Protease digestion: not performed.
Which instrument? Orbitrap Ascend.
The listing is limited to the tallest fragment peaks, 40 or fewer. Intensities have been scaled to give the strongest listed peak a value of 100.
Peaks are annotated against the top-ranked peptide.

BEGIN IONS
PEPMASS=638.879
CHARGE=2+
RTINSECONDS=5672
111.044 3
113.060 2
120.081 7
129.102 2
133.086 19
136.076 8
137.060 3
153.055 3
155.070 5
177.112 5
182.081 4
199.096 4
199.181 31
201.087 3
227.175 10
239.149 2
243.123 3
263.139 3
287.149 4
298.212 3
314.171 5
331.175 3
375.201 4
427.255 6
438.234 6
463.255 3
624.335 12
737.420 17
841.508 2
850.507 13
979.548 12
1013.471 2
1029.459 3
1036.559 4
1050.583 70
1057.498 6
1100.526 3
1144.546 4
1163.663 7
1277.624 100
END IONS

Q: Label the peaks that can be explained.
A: 438.234 -> y3 +YQK, 624.335 -> y5 +SV, 737.420 -> y6 +L, 850.507 -> y7 +I, 979.548 -> y8 +E, 1050.583 -> y9 +A, 1163.663 -> y10 +I, 227.175 -> b2 +II, 298.212 -> b3 +A, 427.255 -> b4 +E, 129.102 -> y1-H2O, 199.181 -> a2, 201.087 -> internal-AE, 263.139 -> internal-VY, 314.171 -> internal-IAE, 463.255 -> internal-LSVY, 136.076 -> imm(Y)

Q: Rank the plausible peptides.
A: IIAEILSVYQK, probability 0.99

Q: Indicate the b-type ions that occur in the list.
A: b2, b3 and b4.

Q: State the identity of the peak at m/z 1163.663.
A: The peak at m/z 1163.663 is the ion y10, which here means the last 10 residues (IAEILSVYQK), charge 1+.

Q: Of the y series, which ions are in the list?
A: y3, y5, y6, y7, y8, y9 and y10.

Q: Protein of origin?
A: Acetyl-coenzyme A synthetase 2-like, mitochondrial (ACSS1, Q9NUB1), residues 670 to 680.